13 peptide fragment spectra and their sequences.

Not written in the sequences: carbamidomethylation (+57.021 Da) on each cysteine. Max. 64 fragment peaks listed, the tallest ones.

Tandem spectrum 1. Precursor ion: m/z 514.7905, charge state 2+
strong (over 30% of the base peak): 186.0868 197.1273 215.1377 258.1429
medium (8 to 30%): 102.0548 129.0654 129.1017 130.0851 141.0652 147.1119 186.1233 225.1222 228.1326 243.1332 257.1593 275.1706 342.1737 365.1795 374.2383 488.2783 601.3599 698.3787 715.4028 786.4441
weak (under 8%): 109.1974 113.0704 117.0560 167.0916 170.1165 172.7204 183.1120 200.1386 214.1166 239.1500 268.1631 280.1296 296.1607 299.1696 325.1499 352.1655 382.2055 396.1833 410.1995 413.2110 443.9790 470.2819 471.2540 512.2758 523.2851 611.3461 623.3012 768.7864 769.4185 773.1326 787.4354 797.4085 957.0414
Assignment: ELANLNVQK (secure)
Elemental formula: C44H77N13O15
Calculated mass: 1027.5662 Da
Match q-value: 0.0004
Source protein: Ribosomal 60S subunit protein L35B (DASC09_007580, A0AAV5QGY2)
Residues whose order the peaks leave open: E1-L2
Annotation: 102.05 = a1; 129.10 = y1-H2O; 130.09 = y1-NH3; 147.11 = y1; 186.09 = int. AN; 186.12 = int. NV-CO; 200.14 = int. NL-CO; 214.12 = int. NV; 215.14 = a2; 225.12 = b2-H2O; 228.13 = int. NL; 243.13 = b2; 257.16 = y2-H2O; 258.14 = y2-NH3; 275.17 = y2; 296.16 = b3-H2O; 299.17 = int. LAN; 342.17 = int. NLN; 374.24 = y3; 410.20 = b4-H2O; 413.21 = int. ANLN; 471.25 = y4-NH3; 488.28 = y4; 523.29 = b5-H2O; 601.36 = y5; 698.38 = y6-NH3; 715.40 = y6; 769.42 = y7-NH3; 786.44 = y7

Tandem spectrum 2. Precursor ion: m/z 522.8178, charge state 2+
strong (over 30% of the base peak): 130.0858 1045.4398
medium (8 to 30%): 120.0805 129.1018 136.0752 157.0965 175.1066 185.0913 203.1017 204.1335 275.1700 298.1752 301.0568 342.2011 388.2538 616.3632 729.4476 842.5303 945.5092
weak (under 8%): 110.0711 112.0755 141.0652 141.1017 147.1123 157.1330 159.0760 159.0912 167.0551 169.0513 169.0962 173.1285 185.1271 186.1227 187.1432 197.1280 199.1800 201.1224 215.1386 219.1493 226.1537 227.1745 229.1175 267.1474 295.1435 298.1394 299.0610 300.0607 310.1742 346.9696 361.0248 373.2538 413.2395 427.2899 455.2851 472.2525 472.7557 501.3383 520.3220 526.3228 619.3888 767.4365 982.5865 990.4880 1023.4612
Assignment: TTLLDILAGK (secure)
Elemental formula: C47H85N11O15
Calculated mass: 1043.6227 Da
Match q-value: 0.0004
Source protein: ATP-dependent permease (DASC09_003910, A0AAV5QE93)
Residues whose order the peaks leave open: none
Annotation: 129.10 = y1-H2O; 130.09 = y1-NH3; 147.11 = y1; 175.11 = a2; 185.09 = b2-H2O; 186.12 = y2-H2O; 203.10 = b2; 204.13 = y2; 275.17 = y3; 298.18 = b3-H2O; 342.20 = int. LLD; 388.25 = y4; 413.24 = int. DILA; 455.29 = int. LLDI; 501.34 = y5; 616.36 = y6; 729.45 = y7; 842.53 = y8

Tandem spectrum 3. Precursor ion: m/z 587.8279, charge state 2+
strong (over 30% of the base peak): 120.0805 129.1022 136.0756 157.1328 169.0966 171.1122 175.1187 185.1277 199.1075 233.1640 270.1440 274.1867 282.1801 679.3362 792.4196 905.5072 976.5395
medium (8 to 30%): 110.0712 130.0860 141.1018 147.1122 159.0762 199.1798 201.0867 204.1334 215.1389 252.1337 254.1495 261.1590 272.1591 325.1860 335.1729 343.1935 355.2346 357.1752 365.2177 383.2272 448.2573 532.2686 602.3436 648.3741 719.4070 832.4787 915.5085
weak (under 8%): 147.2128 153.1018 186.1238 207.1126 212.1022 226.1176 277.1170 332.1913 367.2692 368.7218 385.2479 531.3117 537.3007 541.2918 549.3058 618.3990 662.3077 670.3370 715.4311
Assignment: TPALIFEEVR (secure)
Elemental formula: C54H87N13O16
Calculated mass: 1173.6394 Da
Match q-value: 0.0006
Source protein: Casein kinase II subunit alpha (DASC09_038090, A0AAV5QP92)
Residues whose order the peaks leave open: none
Annotation: 120.08 = Imm-F; 141.10 = int. PA-CO; 157.13 = int. AL-CO; 169.10 = int. PA; 171.11 = a2; 175.12 = y1; 185.13 = int. AL; 199.11 = b2; 233.16 = int. IF-CO; 252.13 = b3-H2O; 261.16 = int. IF; 270.14 = b3; 274.19 = y2; 277.12 = int. FE; 282.18 = int. PAL; 355.23 = a4; 365.22 = b4-H2O; 383.23 = b4; 532.27 = y4; 537.30 = y9(2+); 662.31 = y5-NH3; 679.34 = y5; 792.42 = y6; 905.51 = y7; 976.54 = y8

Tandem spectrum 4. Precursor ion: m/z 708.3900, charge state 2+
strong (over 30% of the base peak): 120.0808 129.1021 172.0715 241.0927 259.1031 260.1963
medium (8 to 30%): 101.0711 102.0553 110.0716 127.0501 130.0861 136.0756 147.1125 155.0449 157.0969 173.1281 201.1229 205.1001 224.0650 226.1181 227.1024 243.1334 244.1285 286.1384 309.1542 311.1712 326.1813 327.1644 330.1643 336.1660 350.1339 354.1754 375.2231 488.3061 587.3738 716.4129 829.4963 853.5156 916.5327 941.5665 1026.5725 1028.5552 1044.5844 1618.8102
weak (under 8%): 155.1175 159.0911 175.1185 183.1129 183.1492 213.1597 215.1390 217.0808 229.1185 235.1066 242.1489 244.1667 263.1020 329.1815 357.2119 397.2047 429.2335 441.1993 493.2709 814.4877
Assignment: GNSIQSIEVLDKI (secure)
Elemental formula: C61H106N16O22
Calculated mass: 1414.7668 Da
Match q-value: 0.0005
Source protein: Small nuclear ribonucleoprotein G (DASC09_056500, A0AAV5QUV7)
Residues whose order the peaks leave open: G1-N2, K12-I13
Annotation: 101.07 = Imm-Q; 102.06 = Imm-E; 155.04 = b2-NH3; 172.07 = b2; 241.09 = b3-H2O; 259.10 = b3; 260.20 = y2; 311.17 = int. SIQ-H2O; 329.18 = int. SIQ; 330.16 = int. SIE; 354.18 = b4-H2O; 357.21 = y3-H2O; 375.22 = y3; 429.23 = int. SIEV; 488.31 = y4; 587.37 = y5; 716.41 = y6; 829.50 = y7; 916.53 = y8; 1026.57 = y9-H2O; 1044.58 = y9

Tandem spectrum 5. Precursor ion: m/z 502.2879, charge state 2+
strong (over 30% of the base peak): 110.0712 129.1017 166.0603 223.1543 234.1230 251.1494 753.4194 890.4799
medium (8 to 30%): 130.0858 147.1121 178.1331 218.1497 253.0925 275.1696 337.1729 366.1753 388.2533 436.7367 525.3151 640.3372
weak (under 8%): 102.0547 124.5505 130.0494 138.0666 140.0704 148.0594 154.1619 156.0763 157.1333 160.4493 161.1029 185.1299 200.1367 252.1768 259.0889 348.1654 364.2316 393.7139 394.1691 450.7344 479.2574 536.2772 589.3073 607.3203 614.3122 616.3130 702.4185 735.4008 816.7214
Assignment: LHLDHLGAK (secure)
Elemental formula: C45H74N14O12
Calculated mass: 1002.5611 Da
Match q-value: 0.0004
Source protein: Adenosylhomocysteinase (DASC09_007320, A0AAV5QFK5)
Residues whose order the peaks leave open: none
Annotation: 110.07 = Imm-H; 129.10 = y1-H2O; 130.09 = y1-NH3; 147.11 = y1; 200.14 = y2-H2O; 218.15 = y2; 223.15 = a2; 251.15 = b2; 253.09 = int. DH; 275.17 = y3; 364.23 = b3; 366.18 = int. HLD; 388.25 = y4; 393.71 = b7(2+); 436.74 = y8-H2O(2+); 479.26 = b4; 525.32 = y5; 616.31 = b5; 640.34 = y6; 753.42 = y7; 890.48 = y8

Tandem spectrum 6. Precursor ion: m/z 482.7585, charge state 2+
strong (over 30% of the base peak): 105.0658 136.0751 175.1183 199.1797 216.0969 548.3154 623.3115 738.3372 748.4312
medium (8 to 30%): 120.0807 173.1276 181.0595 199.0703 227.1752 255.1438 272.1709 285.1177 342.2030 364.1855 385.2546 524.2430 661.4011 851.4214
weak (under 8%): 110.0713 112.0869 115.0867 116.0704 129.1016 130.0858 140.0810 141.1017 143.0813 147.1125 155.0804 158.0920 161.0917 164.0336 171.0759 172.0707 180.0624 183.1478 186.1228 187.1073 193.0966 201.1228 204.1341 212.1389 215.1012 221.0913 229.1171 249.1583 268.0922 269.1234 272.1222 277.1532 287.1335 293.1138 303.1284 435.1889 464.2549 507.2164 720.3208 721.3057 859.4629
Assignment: IIDVGYER (secure)
Elemental formula: C43H69N11O14
Calculated mass: 963.5025 Da
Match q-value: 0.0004
Source protein: Actin-related protein 3 (DASC09_028270, A0AAV5QL51)
Residues whose order the peaks leave open: G5-E7
Annotation: 112.09 = Imm-R-NH3; 136.08 = Imm-Y; 158.09 = y1-NH3; 175.12 = y1; 187.11 = int. DV-CO; 193.10 = int. GY-CO; 199.18 = a2; 201.12 = int. ID-CO; 215.10 = int. DV; 221.09 = int. GY; 227.18 = b2; 229.12 = int. ID; 272.12 = int. DVG; 287.13 = y2-NH3; 293.11 = int. YE; 342.20 = b3; 507.22 = y4-NH3; 524.24 = y4; 623.31 = y5; 720.32 = y6-H2O; 721.31 = y6-NH3; 738.34 = y6; 851.42 = y7

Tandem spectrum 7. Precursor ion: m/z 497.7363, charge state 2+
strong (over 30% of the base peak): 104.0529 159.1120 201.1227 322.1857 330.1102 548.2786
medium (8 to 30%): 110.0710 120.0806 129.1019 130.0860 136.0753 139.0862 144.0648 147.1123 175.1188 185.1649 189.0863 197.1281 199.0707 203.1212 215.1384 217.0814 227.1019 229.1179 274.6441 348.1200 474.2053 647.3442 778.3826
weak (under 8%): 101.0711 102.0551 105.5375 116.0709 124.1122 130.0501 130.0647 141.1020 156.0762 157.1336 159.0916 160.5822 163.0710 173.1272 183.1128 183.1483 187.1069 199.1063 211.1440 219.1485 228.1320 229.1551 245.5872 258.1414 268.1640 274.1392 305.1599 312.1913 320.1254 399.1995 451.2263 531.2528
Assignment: DTMVPEFR (secure)
Elemental formula: C43H67N11O14S
Calculated mass: 993.4590 Da
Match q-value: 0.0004
Source protein: Amidophosphoribosyltransferase (DASC09_045760, A0AAV5QRS5)
Residues whose order the peaks leave open: D1-T2
Annotation: 102.06 = Imm-E; 104.05 = Imm-M; 120.08 = Imm-F; 175.12 = y1; 189.09 = a2; 197.13 = int. VP; 199.07 = b2-H2O; 199.11 = int. PE-CO; 217.08 = b2; 227.10 = int. PE; 274.64 = y4(2+); 305.16 = y2-NH3; 320.13 = a3; 322.19 = y2; 330.11 = b3-H2O; 348.12 = b3; 451.23 = y3; 531.25 = y4-NH3; 548.28 = y4; 647.34 = y5; 778.38 = y6

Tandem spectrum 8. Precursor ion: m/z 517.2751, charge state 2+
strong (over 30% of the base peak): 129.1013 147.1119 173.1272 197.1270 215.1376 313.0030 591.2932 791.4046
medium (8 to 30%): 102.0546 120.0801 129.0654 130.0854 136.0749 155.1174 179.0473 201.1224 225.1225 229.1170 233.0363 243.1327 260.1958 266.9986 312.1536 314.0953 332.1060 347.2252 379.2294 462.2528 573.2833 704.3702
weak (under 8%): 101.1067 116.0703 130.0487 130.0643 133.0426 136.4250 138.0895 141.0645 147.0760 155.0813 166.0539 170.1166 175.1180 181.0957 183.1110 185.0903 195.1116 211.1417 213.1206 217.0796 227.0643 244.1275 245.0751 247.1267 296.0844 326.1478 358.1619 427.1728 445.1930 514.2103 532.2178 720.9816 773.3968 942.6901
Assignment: ELSIEDSIK (secure)
Elemental formula: C44H76N10O18
Calculated mass: 1032.5339 Da
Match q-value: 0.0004
Source protein: tRNA acetyltransferase (DASC09_001630, A0AAV5QDH7)
Residues whose order the peaks leave open: E1-L2
Annotation: 101.11 = Imm-K; 102.05 = a1; 129.10 = y1-H2O; 130.09 = y1-NH3; 147.11 = y1; 173.13 = int. LS-CO; 183.11 = int. LS-H2O; 201.12 = int. LS; 215.14 = a2; 217.08 = int. ED-CO; 225.12 = b2-H2O; 227.06 = int. ED-H2O; 243.13 = b2; 245.08 = int. ED; 260.20 = y2; 312.15 = b3-H2O; 314.10 = int. EDS-H2O; 332.11 = int. EDS; 347.23 = y3; 445.19 = int. SIED; 462.25 = y4; 573.28 = y5-H2O; 591.29 = y5; 704.37 = y6; 773.40 = y7-H2O; 791.40 = y7

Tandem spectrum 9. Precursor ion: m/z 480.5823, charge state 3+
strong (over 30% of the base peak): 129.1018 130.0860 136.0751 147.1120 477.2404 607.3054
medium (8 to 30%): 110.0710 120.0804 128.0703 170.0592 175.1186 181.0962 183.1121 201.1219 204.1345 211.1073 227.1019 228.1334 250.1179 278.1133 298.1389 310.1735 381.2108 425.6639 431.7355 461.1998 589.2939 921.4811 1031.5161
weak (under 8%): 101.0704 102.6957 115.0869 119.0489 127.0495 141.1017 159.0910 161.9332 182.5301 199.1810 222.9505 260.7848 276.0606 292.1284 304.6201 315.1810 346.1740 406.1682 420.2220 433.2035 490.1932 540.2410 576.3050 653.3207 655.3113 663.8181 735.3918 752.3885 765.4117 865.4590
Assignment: LNYQWKPEAYK (secure)
Elemental formula: C69H98N16O18
Calculated mass: 1438.7245 Da
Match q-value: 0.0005
Source protein: GTPase-activating protein (DASC09_046620, A0AAV5QRY0)
Residues whose order the peaks leave open: Y3-Q4, P7-E8
Annotation: 101.07 = Imm-Q; 129.10 = y1-H2O; 130.09 = y1-NH3; 136.08 = Imm-Y; 147.11 = y1; 159.09 = Imm-W; 211.11 = b2-NH3; 227.10 = int. PE; 228.13 = b2; 250.12 = int. NY-CO; 278.11 = int. NY; 292.13 = int. YQ; 298.14 = int. PEA; 310.17 = y2; 315.18 = int. WK; 381.21 = y3; 406.17 = int. NYQ; 461.20 = int. PEAY; 589.29 = y5-H2O; 607.31 = y5; 655.31 = y10-NH3(2+); 663.82 = y10(2+); 735.39 = y6; 921.48 = y7; 1031.52 = y8-H2O

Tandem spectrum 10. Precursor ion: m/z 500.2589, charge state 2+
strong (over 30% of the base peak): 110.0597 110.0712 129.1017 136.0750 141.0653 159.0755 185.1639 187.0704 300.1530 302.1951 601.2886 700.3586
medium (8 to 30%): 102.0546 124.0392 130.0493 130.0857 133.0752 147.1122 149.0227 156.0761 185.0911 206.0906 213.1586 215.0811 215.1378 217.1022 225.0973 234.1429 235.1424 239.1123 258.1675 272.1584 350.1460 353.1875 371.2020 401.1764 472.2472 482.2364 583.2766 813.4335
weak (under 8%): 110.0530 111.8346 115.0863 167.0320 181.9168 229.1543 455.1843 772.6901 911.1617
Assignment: GELVETHSK (secure)
Elemental formula: C42H70N12O16
Calculated mass: 998.5033 Da
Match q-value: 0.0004
Source protein: Translation elongation factor EF-3 (DASC09_002270, A0AAV5QDZ7)
Residues whose order the peaks leave open: G1-E2
Annotation: 102.05 = Imm-E; 110.07 = Imm-H; 129.10 = y1-H2O; 130.09 = y1-NH3; 147.11 = y1; 159.08 = a2; 185.16 = int. LV-CO; 187.07 = b2; 213.16 = int. LV; 225.10 = int. HS; 234.14 = y2; 239.11 = int. TH; 272.16 = a3; 300.15 = b3; 353.19 = y3-H2O; 371.20 = y3; 455.18 = int. ETHS; 472.25 = y4; 583.28 = y5-H2O; 601.29 = y5; 700.36 = y6; 813.43 = y7

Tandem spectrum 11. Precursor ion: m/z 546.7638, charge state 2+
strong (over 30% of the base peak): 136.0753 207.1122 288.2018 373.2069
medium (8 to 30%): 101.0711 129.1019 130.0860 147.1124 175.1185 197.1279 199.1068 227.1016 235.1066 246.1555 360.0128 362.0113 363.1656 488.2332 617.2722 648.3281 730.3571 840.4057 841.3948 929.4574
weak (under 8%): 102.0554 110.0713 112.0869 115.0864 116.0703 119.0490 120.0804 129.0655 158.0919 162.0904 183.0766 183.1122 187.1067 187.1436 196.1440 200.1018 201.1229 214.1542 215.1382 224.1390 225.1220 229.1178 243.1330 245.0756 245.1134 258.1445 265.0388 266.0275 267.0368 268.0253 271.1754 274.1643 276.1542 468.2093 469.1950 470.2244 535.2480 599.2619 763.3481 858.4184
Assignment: YAQIEDPEK (secure)
Elemental formula: C48H73N11O18
Calculated mass: 1091.5135 Da
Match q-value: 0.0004
Source protein: arginine--tRNA ligase (DASC09_018230, A0AAV5QK22)
Residues whose order the peaks leave open: none
Annotation: 101.07 = Imm-Q; 102.06 = Imm-E; 129.10 = y1-H2O; 130.09 = y1-NH3; 136.08 = Imm-Y; 147.11 = y1; 199.11 = int. PE-CO; 200.10 = int. AQ; 207.11 = a2; 215.14 = int. IE-CO; 225.12 = int. IE-H2O; 227.10 = int. PE; 235.11 = b2; 243.13 = int. IE; 245.08 = int. ED; 258.14 = y2-H2O; 276.15 = y2; 363.17 = b3; 373.21 = y3; 470.22 = y4-H2O; 488.23 = y4; 599.26 = y5-H2O; 617.27 = y5; 730.36 = y6; 840.41 = y7-H2O; 841.39 = y7-NH3; 858.42 = y7; 929.46 = y8

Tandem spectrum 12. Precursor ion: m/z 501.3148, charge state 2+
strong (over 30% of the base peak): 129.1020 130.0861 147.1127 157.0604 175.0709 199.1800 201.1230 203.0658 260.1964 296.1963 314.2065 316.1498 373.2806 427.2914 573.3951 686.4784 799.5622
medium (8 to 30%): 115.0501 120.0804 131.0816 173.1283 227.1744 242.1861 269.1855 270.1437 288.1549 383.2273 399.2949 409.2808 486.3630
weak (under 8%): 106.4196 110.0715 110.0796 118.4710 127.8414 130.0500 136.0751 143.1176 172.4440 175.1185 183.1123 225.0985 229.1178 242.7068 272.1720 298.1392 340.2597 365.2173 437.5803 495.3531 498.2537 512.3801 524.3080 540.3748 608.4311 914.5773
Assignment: SDILSLLIK (secure)
Elemental formula: C46H84N10O14
Calculated mass: 1000.6168 Da
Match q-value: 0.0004
Source protein: Rab proteins geranylgeranyltransferase component A (DASC09_037220, A0AAV5QPE4)
Residues whose order the peaks leave open: S1-D2
Annotation: 129.10 = y1-H2O; 130.09 = y1-NH3; 147.11 = y1; 173.13 = int. LS-CO; 175.07 = a2; 183.11 = int. LS-H2O; 199.18 = int. IL-CO; 201.12 = int. LS; 203.07 = b2; 227.17 = int. IL; 229.12 = int. DI; 242.19 = y2-H2O; 260.20 = y2; 288.15 = a3; 296.20 = int. ILS-H2O; 298.14 = b3-H2O; 314.21 = int. ILS; 316.15 = b3; 340.26 = int. LLI; 373.28 = y3; 427.29 = int. ILSL; 486.36 = y4; 498.25 = b5-H2O; 573.40 = y5; 686.48 = y6; 799.56 = y7

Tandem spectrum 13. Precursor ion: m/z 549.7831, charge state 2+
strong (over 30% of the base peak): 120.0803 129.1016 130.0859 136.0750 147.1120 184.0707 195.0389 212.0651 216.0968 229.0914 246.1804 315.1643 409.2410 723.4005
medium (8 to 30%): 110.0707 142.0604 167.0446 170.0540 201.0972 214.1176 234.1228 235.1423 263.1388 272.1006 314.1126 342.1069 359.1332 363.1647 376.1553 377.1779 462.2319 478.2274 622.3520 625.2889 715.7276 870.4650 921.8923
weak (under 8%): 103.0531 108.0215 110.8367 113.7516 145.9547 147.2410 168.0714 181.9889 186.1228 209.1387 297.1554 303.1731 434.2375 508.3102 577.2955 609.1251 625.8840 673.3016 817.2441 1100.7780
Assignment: NNFTNVYVK (secure)
Elemental formula: C50H75N13O15
Calculated mass: 1097.5506 Da
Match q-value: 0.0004
Source protein: Polyadenylate-binding protein (DASC09_002680, A0AAV5QDP0)
Residues whose order the peaks leave open: none
Annotation: 120.08 = Imm-F; 129.10 = y1-H2O; 130.09 = y1-NH3; 136.08 = Imm-Y; 147.11 = y1; 186.12 = int. NV-CO; 201.10 = a2; 212.07 = b2-NH3; 214.12 = int. NV; 216.10 = int. TN; 229.09 = b2; 235.14 = int. VY-CO; 246.18 = y2; 263.14 = int. VY; 297.16 = int. TNV-H2O; 315.16 = int. TNV; 359.13 = b3-NH3; 363.16 = int. NFT; 376.16 = b3; 377.18 = int. NVY; 409.24 = y3; 462.23 = int. FTNV; 478.23 = int. TNVY; 508.31 = y4; 622.35 = y5; 723.40 = y6; 870.47 = y7

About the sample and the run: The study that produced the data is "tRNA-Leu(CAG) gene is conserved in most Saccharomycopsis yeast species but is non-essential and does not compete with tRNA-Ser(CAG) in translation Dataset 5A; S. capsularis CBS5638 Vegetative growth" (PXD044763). The sample under study is from Saccharomycopsis capsularis. Cells scraped from YPD agar; Preomics iST lysis, LysC/trypsin digestion, with or without iST column fractionation; C18 nanoLC (60 or 180 min gradient) on Q Exactive, data-dependent top-12 HCD. The proteins had been digested by trypsin. Data acquired on Q Exactive. Fragment peaks have been charge-reduced to 1+ wherever their charge could be determined.